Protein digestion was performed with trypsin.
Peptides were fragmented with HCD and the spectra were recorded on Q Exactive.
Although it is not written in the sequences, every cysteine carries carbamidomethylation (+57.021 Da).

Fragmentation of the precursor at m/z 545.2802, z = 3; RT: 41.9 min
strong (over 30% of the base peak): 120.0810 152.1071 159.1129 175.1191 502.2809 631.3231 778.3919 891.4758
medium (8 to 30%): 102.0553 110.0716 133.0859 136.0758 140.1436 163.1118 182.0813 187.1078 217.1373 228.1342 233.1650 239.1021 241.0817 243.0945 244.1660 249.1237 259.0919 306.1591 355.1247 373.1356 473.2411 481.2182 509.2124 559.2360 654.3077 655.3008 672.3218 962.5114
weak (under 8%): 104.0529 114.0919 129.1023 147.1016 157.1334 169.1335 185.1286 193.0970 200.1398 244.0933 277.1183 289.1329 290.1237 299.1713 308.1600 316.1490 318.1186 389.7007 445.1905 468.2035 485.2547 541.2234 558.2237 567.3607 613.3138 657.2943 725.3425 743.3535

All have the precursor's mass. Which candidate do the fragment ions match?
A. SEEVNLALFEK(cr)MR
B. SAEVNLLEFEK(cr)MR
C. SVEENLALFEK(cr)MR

(C)
Count the b and y ions that match: 12 for A, 6 for B and 14 for C.

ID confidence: 99%
Fragment assignments: 102.06 (immonium E) | 104.05 (immonium M) | 120.08 (immonium F) | 157.13 (internal LA-CO) | 159.11 (a2) | 175.12 (y1) | 185.13 (internal LA) | 187.11 (b2) | 200.14 (internal NL-CO) | 228.13 (internal NL) | 241.08 (internal EE-H2O) | 244.09 (internal EN) | 249.12 (internal FE-CO) | 259.09 (internal EE) | 277.12 (internal FE) | 289.13 (y2-NH3) | 299.17 (internal NLA) | 306.16 (y2) | 316.15 (b3) | 355.12 (internal EEN-H2O) | 373.14 (internal EEN) | 389.70 (y5++) | 445.19 (b4) | 473.24 (internal FEK(cr)) | 485.25 (y3-NH3) | 502.28 (y3) | 541.22 (b5-H2O) | 559.24 (b5) | 613.31 (y4-H2O) | 631.32 (y4) | 654.31 (b6-H2O) | 672.32 (b6) | 725.34 (b7-H2O) | 743.35 (b7) | 778.39 (y5) | 891.48 (y6) | 962.51 (y7)